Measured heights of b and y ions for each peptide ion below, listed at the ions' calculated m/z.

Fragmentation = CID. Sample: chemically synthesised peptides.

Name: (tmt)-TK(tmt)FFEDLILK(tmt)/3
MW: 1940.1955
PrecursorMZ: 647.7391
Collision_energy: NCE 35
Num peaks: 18
331.218 2 b1
344.742 2 b2++
376.276 10 y1
418.276 3 b3++
489.360 26 y2
491.810 7 b4++
556.331 14 b5++
602.444 12 y3
613.845 100 b6++
670.387 41 b7++
715.528 23 y4
726.929 27 b8++
783.471 7 b9++
806.000 3 y9++
830.555 5 y5
959.597 3 y6
1106.666 1 y7
1226.682 1 b6

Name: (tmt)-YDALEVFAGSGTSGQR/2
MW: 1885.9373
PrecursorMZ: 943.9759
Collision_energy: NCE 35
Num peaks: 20
690.349 1 y14++
692.382 50 b4
749.354 37 y8
820.391 38 y9
821.424 100 b5
920.493 54 b6
967.459 60 y10
1066.528 60 y11
1067.561 56 b7
1138.598 31 b8
1195.570 51 y12
1282.652 7 b10
1308.654 25 y13
1339.673 2 b11
1379.691 87 y14
1440.721 6 b12
1494.718 26 y15
1527.753 3 b13
1584.774 2 b14
1712.833 10 b15

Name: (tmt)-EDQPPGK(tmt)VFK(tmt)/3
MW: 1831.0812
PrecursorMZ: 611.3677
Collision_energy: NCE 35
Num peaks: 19
359.213 11 b1
376.276 13 y1
474.240 100 b2
490.339 6 y4++
518.850 5 y5++
523.344 18 y2
567.376 41 y6++
615.902 22 y7++
622.413 11 y3
655.379 15 b8++
679.932 44 y8++
699.351 4 b4
728.914 11 b9++
737.445 21 y9++
853.425 2 b6
979.670 2 y4
1036.692 3 y5
1133.745 6 y6
1230.797 2 y7

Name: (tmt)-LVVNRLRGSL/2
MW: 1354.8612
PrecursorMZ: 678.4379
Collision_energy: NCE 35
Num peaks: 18
343.254 13 b1
406.271 3 b5++
432.257 4 y4
442.323 13 b2
462.813 2 b6++
507.314 3 y9++
540.864 22 b7++
541.391 29 b3
545.341 8 y5
569.375 4 b8++
612.891 100 b9++
655.434 33 b4
701.442 3 y6
811.535 6 b5
815.485 2 y7
914.553 4 y8
924.619 3 b6
1013.621 6 y9

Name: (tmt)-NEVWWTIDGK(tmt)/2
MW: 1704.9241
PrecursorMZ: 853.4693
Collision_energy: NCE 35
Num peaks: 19
344.213 8 b1
376.276 4 y1
433.297 100 y2
473.256 42 b2
474.771 6 y6++
548.324 17 y3
572.324 44 b3
661.408 14 y4
758.403 36 b4
762.456 30 y5
944.483 21 b5
948.535 35 y6
1045.530 12 b6
1134.615 44 y7
1158.615 7 b7
1233.683 17 y8
1273.641 75 b8
1330.663 2 b9
1362.725 5 y9

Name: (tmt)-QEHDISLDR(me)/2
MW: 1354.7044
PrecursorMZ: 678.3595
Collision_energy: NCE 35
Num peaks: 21
304.162 2 y2
358.229 15 b1
370.182 18 b4++
417.246 3 y3
426.724 9 b5++
435.227 1 y7++
470.240 10 b6++
487.271 27 b2
504.278 9 y4
526.782 2 b7++
584.296 27 b8++
617.362 96 y5
624.330 14 b3
732.389 11 y6
739.357 100 b4
852.441 17 b5
869.448 28 y7
939.473 6 b6
998.490 18 y8
1052.557 4 b7
1167.584 63 b8

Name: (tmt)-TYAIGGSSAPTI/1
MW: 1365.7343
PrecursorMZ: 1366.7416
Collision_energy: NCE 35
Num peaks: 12
494.281 6 b2
565.318 18 b3
678.402 25 b4
735.424 10 b5
792.445 10 b6
802.430 1 y9
879.477 21 b7
966.509 37 b8
1036.531 3 y11
1037.547 100 b9
1134.599 2 b10
1235.647 16 b11

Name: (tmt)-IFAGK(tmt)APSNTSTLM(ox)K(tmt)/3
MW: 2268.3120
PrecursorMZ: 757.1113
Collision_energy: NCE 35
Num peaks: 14
343.254 25 b1
488.323 25 b5++
490.323 25 b2
523.311 100 y2
672.906 50 b9++
723.429 50 b10++
737.443 50 y4
817.469 25 b12++
854.987 25 y12++
874.011 25 b13++
890.506 25 y13++
964.040 100 y14++
1046.676 25 b6
1223.650 25 y9